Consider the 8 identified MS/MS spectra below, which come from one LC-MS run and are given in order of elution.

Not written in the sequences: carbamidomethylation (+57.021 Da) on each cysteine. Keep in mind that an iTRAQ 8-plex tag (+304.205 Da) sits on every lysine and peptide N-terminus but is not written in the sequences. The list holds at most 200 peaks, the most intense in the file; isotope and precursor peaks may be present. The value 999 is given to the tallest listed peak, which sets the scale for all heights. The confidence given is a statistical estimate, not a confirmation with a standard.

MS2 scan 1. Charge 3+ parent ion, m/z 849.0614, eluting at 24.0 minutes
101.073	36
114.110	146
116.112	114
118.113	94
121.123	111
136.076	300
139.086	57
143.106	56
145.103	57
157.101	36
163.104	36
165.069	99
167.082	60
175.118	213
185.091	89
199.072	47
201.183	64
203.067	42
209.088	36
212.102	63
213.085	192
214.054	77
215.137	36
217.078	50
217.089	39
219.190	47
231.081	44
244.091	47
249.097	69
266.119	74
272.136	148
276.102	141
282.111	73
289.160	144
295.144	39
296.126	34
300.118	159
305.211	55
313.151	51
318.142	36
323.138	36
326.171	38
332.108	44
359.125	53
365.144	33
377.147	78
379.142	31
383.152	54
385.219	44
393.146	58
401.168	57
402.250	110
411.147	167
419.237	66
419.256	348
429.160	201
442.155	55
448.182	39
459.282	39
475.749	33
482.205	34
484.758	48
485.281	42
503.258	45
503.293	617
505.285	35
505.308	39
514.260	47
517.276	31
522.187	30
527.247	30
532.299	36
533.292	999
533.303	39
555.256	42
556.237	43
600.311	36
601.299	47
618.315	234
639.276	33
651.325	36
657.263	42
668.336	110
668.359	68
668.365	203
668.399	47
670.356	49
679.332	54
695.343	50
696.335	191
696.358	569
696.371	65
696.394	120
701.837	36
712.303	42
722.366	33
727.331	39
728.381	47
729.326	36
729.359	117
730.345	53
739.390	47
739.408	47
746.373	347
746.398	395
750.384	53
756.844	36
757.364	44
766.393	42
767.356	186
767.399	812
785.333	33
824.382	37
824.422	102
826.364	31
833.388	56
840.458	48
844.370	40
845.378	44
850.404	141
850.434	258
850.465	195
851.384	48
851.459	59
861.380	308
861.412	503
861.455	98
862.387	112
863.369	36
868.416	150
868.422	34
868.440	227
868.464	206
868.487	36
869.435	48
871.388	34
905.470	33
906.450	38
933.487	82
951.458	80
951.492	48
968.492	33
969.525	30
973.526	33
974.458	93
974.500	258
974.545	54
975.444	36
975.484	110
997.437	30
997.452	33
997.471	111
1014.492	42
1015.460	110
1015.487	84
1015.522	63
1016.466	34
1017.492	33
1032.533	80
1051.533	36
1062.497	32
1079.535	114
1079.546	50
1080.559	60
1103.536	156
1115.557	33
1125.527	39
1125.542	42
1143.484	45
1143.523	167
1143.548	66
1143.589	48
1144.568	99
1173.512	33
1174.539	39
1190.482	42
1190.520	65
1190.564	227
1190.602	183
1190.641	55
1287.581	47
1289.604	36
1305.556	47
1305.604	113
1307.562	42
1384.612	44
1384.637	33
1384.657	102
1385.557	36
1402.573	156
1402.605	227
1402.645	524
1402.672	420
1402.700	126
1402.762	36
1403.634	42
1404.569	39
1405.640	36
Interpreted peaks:
- y_1, 175.118
- y_2, 289.160
- y_3, 402.250
- y_4, 503.293
- y_5, 618.315
- y_6, 746.373
- y_7, 861.412
- y_8, 974.500
- y_9, 1103.536
- y_10, 1190.564
- y_11, 1305.604
- y_12, 1402.645
- y_12^2, 701.837
- b_1, 419.256
- b_2, 533.292
- b_3, 696.358
- b_4, 767.399
- b_5, 868.440
- b_6, 1015.487
- b_7, 1143.548
- y_2-NH3, 272.136
- y_3-NH3, 385.219
- y_4-H2O, 485.281
- y_5-H2O, 600.311
- y_5-NH3, 601.299
- y_6-H2O, 728.381
- y_6-NH3, 729.359
- y_7-NH3, 844.370
- y_11-H2O, 1287.581
- y_12-H2O, 1384.657
- y_13-H2O^2, 756.844
- b_3-NH3, 679.332
- b_4-NH3, 750.384
- b_6-H2O, 997.471
- b_7-CH4SO, 1079.546
- b_7-H2O, 1125.527
- a_2, 505.308
- a_3, 668.365
- a_4, 739.408
- a_5, 840.458
- int. PD-CO, 185.091
- int. DS, 203.067
- int. PD, 213.085
- int. DQ, 244.091
- int. M(+15.99)Q, 276.102
- int. PDS-H2O, 282.111
- int. PDS, 300.118
- int. DSE, 332.108
- int. TM(+15.99)Q, 377.147
- int. PDSE, 429.160
- Q immonium, 101.073
- Y immonium, 136.076
- intact tag, 305.211
- tag reporter, 114.110
- tag reporter, 116.112
- tag reporter, 118.113
- tag reporter, 121.123
- y_7-NH3 M+1, 845.378
Call: NNYATM(+15.99)QPDSEIDQDTINR
Estimated probability: 99%
Intensity explained: 51%
Measured neutral mass: 2544.162 Da

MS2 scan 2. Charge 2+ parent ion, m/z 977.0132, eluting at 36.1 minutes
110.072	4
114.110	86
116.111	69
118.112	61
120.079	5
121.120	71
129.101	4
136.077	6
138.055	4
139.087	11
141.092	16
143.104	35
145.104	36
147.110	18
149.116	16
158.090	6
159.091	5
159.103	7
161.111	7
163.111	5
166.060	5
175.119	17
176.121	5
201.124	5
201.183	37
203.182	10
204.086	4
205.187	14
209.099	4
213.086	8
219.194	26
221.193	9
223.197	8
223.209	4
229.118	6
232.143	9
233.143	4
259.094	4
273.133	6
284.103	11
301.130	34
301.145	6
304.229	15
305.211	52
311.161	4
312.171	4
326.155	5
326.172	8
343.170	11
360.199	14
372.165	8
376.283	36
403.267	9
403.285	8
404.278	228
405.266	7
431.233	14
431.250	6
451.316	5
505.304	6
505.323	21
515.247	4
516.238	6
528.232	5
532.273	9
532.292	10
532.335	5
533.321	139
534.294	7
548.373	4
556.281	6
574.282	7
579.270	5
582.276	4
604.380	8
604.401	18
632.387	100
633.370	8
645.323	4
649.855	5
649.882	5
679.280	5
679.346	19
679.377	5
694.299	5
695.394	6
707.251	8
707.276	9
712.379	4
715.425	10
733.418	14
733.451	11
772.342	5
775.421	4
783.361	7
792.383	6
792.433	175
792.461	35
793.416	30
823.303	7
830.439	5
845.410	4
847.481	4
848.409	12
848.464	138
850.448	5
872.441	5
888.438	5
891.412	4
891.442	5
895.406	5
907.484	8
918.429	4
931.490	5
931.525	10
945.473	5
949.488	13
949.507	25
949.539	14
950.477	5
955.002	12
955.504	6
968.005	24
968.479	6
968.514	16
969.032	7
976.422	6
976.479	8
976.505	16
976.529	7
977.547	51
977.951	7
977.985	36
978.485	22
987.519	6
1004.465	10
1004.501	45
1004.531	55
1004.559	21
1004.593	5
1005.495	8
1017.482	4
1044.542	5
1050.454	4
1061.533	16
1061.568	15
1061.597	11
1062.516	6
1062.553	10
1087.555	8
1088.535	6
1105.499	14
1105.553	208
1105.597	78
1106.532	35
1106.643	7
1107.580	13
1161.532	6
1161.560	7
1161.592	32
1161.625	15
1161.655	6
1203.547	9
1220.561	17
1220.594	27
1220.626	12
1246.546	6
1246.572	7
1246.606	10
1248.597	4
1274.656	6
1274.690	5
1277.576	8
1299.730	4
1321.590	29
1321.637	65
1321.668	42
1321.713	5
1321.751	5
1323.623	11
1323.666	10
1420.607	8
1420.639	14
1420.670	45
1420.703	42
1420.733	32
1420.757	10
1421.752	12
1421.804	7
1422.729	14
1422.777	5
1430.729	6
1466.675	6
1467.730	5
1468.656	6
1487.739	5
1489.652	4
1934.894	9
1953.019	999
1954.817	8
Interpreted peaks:
- y_1, 175.119
- y_2, 232.143
- y_3, 360.199
- y_4, 431.233
- y_5, 532.292
- y_6, 679.346
- y_7, 792.433
- y_9, 1004.501
- y_10, 1105.553
- y_11, 1220.594
- y_12, 1321.637
- y_13, 1420.703
- b_1, 404.278
- b_2, 533.321
- b_3, 632.387
- b_4, 733.451
- b_5, 848.464
- b_6, 949.507
- b_8, 1161.592
- b_9, 1274.690
- y_1-NH3, 158.090
- y_3-NH3, 343.170
- y_5-NH3, 515.247
- y_7-NH3, 775.421
- y_10-H2O, 1087.555
- y_10-NH3, 1088.535
- y_11-NH3, 1203.547
- b_4-H2O, 715.425
- b_5-H2O, 830.439
- b_6-H2O, 931.490
- a_1, 376.283
- a_2, 505.323
- a_3, 604.401
- precursor-H2O^2, 968.005
- precursor-NH3^2, 968.479
- precursor, 1953.019
- int. VT, 201.124
- int. PD, 213.086
- int. EV, 229.118
- int. PDL, 326.172
- int. PDLFT, 574.282
- int. PDLFTA, 645.323
- intact tag, 305.211
- tag reporter, 114.110
- tag reporter, 116.111
- tag reporter, 118.112
- tag reporter, 121.120
- y_1 M+1, 176.121
- precursor-H2O^2 M+1, 968.514
Call: VEVTDTPDLFTAQGR
Estimated probability: 99%
Intensity explained: 63%
Measured neutral mass: 1952.012 Da

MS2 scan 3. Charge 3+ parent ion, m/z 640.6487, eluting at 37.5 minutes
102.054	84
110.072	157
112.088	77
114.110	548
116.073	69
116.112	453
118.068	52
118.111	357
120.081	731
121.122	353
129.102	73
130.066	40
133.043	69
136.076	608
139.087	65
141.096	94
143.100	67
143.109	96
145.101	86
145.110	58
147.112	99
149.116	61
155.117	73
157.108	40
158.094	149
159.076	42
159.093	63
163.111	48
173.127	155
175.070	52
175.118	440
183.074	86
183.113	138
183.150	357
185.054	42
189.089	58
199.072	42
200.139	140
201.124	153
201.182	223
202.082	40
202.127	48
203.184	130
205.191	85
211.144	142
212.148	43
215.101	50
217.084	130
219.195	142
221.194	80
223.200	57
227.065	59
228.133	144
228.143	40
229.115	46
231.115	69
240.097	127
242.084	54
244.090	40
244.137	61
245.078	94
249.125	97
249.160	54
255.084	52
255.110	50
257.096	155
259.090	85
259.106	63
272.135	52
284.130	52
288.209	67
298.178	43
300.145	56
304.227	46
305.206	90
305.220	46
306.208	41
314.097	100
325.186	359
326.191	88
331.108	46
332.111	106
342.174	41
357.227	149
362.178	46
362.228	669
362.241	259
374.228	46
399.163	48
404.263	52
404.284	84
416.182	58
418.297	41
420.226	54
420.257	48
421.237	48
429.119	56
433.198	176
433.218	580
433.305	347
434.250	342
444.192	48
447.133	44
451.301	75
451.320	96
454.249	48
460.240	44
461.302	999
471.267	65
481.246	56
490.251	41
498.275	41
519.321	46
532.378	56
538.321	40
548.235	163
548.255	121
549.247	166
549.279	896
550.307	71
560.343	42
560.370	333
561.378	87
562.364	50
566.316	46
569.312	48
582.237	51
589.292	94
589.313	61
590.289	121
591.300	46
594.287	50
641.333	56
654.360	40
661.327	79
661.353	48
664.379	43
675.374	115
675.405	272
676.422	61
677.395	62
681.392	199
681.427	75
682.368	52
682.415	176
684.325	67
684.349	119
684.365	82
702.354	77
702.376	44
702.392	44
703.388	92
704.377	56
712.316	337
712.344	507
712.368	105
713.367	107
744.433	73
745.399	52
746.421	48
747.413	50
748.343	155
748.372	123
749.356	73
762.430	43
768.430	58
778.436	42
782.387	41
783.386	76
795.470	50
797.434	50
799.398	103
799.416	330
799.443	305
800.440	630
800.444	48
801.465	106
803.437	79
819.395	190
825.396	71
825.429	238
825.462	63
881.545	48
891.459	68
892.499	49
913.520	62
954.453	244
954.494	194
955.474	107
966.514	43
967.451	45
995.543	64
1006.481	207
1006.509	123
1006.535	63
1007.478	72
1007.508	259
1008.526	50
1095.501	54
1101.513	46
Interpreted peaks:
- y_1, 175.118
- y_4, 433.218
- y_5, 548.235
- y_6, 661.327
- y_7, 748.372
- y_8, 819.395
- y_10, 1095.501
- y_10^2, 548.255
- b_1, 434.250
- b_2, 549.279
- b_3, 712.344
- b_4, 825.429
- b_5, 954.453
- y_1-H2O, 157.108
- y_1-NH3, 158.094
- y_2-NH3, 272.135
- y_4-NH3, 416.182
- a_3, 684.349
- a_4, 797.434
- int. GSN, 259.106
- E immonium, 102.054
- R-NH3 immonium, 112.088
- Y immonium, 136.076
- tag reporter, 114.110
- tag reporter, 116.112
- tag reporter, 118.111
- tag reporter, 121.122
Call: EDYIEFASLDGSNR
Estimated probability: 99%
Intensity explained: 28%
Measured neutral mass: 1918.924 Da

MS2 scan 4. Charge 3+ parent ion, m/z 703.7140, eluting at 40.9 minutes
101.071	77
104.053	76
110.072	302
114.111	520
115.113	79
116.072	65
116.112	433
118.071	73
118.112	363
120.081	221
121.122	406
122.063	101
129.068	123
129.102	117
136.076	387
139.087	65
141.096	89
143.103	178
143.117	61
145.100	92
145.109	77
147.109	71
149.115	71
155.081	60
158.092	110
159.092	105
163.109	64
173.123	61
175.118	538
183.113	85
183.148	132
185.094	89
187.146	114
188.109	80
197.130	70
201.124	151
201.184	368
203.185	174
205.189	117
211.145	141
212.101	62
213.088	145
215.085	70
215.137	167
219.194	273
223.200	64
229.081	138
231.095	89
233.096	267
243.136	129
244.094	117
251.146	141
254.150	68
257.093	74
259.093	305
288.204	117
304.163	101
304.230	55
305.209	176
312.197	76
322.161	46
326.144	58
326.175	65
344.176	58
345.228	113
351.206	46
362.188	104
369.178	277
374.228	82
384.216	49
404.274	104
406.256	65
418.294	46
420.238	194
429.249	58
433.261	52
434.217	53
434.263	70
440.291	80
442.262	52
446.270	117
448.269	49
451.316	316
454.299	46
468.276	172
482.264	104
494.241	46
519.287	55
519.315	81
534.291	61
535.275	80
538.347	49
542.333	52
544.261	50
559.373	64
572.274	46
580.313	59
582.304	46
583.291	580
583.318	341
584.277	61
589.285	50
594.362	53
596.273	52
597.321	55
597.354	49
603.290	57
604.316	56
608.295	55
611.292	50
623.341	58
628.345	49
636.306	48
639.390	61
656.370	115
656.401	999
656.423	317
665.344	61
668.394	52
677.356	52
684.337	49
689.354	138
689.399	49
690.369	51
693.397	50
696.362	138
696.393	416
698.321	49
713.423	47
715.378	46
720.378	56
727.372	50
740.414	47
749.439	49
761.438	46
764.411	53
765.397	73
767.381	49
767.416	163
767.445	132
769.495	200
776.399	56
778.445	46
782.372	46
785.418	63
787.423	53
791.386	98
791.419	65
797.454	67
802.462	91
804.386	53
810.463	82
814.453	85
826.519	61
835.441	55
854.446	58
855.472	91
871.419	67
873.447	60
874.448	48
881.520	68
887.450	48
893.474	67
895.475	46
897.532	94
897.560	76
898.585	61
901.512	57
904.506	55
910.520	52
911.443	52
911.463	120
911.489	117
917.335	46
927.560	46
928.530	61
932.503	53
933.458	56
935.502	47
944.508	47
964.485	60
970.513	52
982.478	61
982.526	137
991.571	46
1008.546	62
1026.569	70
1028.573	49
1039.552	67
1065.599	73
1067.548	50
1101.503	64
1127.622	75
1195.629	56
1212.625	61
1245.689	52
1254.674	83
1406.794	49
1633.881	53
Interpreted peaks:
- y_1, 175.118
- y_2, 288.204
- y_3, 345.228
- y_4, 446.270
- y_6, 656.401
- y_7, 769.495
- y_8, 897.560
- y_10, 1127.622
- y_12^2, 628.345
- b_1, 468.276
- b_2, 583.291
- b_3, 696.393
- b_4, 767.416
- b_5, 854.446
- b_6, 911.489
- b_7, 982.526
- b_9, 1212.625
- y_1-NH3, 158.092
- y_4-NH3, 429.249
- y_5-NH3, 542.333
- y_6-NH3, 639.390
- b_6-H2O, 893.474
- a_3, 668.394
- Q immonium, 101.071
- Y immonium, 136.076
- tag reporter, 114.111
- tag reporter, 115.113
- tag reporter, 116.112
- tag reporter, 118.112
- tag reporter, 121.122
Call: YDLASGATEQLPLTGLR
Estimated probability: 99%
Intensity explained: 31%
Measured neutral mass: 2108.120 Da

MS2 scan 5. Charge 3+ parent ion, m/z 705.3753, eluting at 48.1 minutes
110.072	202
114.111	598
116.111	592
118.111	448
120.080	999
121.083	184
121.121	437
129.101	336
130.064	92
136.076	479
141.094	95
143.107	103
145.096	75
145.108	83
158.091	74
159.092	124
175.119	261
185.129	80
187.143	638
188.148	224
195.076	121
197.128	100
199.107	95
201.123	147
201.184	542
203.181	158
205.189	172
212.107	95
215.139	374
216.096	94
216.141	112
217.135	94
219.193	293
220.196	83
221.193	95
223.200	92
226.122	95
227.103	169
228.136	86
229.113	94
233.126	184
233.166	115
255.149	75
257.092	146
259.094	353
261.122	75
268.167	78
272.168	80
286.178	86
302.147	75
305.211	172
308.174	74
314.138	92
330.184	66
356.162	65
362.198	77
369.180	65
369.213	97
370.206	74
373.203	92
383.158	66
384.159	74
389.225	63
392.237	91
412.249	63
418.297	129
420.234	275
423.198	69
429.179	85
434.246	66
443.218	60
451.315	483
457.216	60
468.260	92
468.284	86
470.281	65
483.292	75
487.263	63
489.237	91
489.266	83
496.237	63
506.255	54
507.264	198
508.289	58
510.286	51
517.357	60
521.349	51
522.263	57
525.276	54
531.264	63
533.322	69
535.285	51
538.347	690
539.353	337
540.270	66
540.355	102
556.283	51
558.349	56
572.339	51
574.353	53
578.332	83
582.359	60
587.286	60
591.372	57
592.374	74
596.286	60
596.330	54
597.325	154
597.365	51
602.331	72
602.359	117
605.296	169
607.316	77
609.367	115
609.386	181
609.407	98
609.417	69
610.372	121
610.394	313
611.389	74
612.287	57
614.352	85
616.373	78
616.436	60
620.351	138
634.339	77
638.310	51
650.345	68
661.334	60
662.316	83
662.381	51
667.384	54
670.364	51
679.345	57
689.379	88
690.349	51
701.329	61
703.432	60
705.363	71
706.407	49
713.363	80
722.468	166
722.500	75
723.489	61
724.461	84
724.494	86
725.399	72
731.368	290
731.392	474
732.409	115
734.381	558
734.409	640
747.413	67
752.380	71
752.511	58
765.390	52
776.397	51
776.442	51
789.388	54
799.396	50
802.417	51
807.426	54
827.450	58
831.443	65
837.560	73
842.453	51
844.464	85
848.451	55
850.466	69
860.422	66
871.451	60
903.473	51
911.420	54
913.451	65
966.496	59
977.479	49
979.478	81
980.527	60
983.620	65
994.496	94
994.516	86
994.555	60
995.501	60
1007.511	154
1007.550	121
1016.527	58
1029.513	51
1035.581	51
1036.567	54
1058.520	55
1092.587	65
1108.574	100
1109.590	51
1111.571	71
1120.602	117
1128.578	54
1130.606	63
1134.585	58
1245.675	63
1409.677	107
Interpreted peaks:
- y_1, 175.119
- y_2, 272.168
- y_5, 487.263
- y_6, 634.339
- y_7, 731.392
- y_8, 844.464
- y_9, 1007.550
- y_10, 1120.602
- b_1, 420.234
- b_2, 507.264
- b_3, 620.351
- b_4, 734.409
- b_5, 831.443
- b_6, 994.516
- y_1-NH3, 158.091
- y_2-NH3, 255.149
- y_7-H2O, 713.363
- y_8-NH3, 827.450
- b_2-H2O, 489.266
- b_3-H2O, 602.331
- b_6-NH3, 977.479
- a_1, 392.237
- int. GTG, 216.096
- int. PFG, 302.147
- Y immonium, 136.076
- intact tag, 305.211
- tag reporter, 114.111
- tag reporter, 116.111
- tag reporter, 118.111
- tag reporter, 121.121
Call: DSINPYIYLPFGTGPR
Estimated probability: 99%
Intensity explained: 25%
Measured neutral mass: 2113.104 Da

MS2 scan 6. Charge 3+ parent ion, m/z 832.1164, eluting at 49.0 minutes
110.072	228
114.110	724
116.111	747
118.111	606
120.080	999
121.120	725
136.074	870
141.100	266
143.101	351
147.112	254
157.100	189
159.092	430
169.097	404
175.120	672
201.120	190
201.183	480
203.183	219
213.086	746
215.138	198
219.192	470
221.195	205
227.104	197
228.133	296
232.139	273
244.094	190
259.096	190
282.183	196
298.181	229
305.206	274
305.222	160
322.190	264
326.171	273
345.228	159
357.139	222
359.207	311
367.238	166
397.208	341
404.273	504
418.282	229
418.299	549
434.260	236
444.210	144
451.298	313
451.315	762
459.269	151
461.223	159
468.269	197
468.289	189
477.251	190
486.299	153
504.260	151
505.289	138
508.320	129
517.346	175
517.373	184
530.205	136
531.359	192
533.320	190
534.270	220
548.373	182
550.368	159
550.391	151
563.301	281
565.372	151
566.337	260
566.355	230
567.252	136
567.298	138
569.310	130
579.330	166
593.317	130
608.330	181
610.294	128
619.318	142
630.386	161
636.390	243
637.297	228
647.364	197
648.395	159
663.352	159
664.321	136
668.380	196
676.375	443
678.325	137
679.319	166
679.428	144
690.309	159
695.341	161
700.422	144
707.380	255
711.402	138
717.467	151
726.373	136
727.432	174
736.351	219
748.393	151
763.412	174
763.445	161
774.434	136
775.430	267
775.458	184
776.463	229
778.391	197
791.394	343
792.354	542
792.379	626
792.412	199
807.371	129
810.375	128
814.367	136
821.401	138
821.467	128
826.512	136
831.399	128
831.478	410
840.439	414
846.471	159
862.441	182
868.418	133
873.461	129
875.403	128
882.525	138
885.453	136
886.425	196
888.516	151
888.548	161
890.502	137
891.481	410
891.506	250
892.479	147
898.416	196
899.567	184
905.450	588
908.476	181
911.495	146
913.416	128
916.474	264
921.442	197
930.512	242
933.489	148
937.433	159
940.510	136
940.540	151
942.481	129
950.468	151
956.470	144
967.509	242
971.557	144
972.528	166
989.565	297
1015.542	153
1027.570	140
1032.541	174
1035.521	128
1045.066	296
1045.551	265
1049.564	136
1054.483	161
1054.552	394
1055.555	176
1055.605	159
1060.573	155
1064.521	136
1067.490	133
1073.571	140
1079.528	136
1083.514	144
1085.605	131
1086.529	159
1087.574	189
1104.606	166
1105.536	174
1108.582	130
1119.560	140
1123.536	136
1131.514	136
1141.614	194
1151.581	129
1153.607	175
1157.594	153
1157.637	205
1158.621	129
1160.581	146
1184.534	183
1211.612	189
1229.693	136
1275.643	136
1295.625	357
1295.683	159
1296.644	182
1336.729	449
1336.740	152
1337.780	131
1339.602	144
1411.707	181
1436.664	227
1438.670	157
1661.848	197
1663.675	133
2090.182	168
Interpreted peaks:
- y_1, 175.120
- y_2, 322.190
- y_7, 840.439
- y_9, 1054.552
- y_12, 1295.625
- b_1, 434.260
- b_2, 563.301
- b_3, 676.375
- b_4, 775.458
- b_5, 888.548
- a_3, 648.395
- tag reporter, 114.110
- tag reporter, 116.111
- tag reporter, 118.111
- tag reporter, 121.120
- y_9 M+1, 1055.555
Call: EELVITPLPSGDVAATFQFR
Estimated probability: 90%
Intensity explained: 14%
Measured neutral mass: 2493.327 Da

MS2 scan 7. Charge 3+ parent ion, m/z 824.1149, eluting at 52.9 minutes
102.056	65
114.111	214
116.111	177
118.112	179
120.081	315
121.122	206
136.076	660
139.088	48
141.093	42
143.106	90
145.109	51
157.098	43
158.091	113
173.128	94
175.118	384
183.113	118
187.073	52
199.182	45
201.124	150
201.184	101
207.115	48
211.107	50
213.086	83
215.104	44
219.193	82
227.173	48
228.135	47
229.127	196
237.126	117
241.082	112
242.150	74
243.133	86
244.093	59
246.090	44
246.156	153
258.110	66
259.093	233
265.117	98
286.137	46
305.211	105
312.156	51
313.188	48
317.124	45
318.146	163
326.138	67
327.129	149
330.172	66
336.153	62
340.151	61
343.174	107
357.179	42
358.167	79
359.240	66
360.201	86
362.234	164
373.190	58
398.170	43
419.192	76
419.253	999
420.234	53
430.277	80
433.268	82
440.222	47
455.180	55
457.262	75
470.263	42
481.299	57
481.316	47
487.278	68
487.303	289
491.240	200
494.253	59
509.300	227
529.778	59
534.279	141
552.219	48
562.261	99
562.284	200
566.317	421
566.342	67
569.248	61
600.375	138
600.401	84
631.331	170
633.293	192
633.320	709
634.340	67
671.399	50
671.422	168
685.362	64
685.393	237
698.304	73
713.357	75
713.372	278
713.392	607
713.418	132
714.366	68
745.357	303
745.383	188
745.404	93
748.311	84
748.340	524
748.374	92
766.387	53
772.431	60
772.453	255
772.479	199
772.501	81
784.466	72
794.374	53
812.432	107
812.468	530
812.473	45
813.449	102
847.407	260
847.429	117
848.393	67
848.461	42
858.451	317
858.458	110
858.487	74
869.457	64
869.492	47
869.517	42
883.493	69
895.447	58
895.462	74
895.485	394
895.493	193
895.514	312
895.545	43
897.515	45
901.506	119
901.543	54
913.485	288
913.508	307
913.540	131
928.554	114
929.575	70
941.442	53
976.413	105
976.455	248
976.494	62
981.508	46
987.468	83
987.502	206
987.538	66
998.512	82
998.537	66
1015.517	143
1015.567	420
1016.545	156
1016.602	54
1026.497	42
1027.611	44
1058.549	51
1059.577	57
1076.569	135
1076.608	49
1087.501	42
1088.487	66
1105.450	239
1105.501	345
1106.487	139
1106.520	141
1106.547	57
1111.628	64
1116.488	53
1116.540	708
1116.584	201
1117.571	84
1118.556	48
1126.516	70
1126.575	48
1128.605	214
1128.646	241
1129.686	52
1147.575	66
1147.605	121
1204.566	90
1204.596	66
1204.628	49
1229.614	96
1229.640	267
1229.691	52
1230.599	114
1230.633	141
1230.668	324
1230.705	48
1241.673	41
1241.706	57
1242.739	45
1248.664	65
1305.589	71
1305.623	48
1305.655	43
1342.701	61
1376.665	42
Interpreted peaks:
- y_1, 175.118
- y_2, 246.156
- y_3, 359.240
- y_4, 430.277
- y_5, 487.303
- y_6, 600.375
- y_7, 671.422
- y_8, 772.479
- y_9, 901.506
- y_10, 1015.567
- y_11, 1128.646
- y_12, 1241.706
- b_1, 419.253
- b_3, 631.331
- b_4, 745.383
- b_5, 858.458
- b_6, 987.502
- b_7, 1116.540
- b_8, 1229.640
- b_9, 1342.701
- y_1-NH3, 158.091
- y_2-NH3, 229.127
- y_5-NH3, 470.263
- y_9-H2O, 883.493
- y_10-NH3, 998.512
- y_11-NH3, 1111.628
- int. ALG, 242.150
- int. ALGA, 313.188
- int. PDN, 327.129
- E immonium, 102.056
- intact tag, 305.211
- tag reporter, 114.111
- tag reporter, 116.111
- tag reporter, 118.112
- tag reporter, 121.122
- b_8 M+1, 1230.633
Call: NPDNLEELLLNETALGALAR
Estimated probability: 99%
Intensity explained: 27%
Measured neutral mass: 2469.323 Da

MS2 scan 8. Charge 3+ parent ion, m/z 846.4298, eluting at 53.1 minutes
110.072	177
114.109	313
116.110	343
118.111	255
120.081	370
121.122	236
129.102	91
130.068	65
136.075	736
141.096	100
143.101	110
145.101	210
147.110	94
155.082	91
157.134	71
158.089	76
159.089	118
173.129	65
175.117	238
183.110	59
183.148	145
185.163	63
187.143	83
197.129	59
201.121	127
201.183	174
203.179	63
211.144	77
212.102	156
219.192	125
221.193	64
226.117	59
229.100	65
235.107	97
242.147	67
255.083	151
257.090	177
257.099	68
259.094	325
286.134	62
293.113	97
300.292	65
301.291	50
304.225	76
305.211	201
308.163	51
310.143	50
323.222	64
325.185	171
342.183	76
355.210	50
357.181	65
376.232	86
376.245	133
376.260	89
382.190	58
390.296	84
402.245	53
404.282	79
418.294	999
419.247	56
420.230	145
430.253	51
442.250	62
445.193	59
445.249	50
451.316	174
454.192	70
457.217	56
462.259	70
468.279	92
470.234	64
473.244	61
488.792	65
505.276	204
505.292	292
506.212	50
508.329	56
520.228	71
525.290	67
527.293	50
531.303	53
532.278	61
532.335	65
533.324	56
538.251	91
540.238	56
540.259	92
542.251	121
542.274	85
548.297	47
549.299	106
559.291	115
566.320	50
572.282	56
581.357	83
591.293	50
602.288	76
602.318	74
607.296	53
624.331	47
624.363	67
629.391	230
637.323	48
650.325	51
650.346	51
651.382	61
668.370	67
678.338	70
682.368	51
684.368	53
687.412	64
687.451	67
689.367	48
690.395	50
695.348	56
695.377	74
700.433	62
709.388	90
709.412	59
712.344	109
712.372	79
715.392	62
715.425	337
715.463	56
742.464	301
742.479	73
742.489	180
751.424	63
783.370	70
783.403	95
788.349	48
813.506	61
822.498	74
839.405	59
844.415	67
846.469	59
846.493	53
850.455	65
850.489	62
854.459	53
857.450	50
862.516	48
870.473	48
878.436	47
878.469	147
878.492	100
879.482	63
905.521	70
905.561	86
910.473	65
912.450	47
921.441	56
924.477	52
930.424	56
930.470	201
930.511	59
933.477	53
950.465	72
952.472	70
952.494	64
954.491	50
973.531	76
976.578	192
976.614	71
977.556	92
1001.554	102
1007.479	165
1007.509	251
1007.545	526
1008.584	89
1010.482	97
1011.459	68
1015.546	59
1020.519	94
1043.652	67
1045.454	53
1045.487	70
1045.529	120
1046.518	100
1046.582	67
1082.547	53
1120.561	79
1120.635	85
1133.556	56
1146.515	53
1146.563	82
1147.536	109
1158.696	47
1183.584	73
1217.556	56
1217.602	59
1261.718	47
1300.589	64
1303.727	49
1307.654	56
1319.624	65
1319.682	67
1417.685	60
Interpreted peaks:
- y_1, 175.117
- y_4, 462.259
- y_5, 549.299
- y_6, 712.372
- y_7, 783.403
- y_8, 930.470
- y_9, 1045.487
- y_10, 1146.563
- y_11, 1217.602
- y_13, 1417.685
- b_1, 376.245
- b_2, 505.292
- b_4, 715.425
- b_5, 878.492
- b_6, 1007.545
- b_7, 1120.635
- y_1-NH3, 158.089
- y_4-NH3, 445.249
- y_5-NH3, 532.278
- y_6-NH3, 695.348
- y_8-H2O, 912.450
- y_8-NH3^2, 457.217
- Y immonium, 136.075
- intact tag, 305.211
- tag reporter, 114.109
- tag reporter, 116.110
- tag reporter, 118.111
- tag reporter, 121.122
Call: AEPLYELVTATDFAYSSTVR
Estimated probability: 90%
Intensity explained: 24%
Measured neutral mass: 2536.268 Da

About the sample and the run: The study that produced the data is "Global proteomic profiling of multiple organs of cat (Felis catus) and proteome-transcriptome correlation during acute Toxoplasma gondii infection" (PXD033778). The material is from Felis catus. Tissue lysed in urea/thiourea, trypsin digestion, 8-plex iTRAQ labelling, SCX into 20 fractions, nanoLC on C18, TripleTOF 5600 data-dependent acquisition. Recorded for this sample: time: 7 days post-infection. Digestion was done with trypsin. The data come from TripleTOF 5600.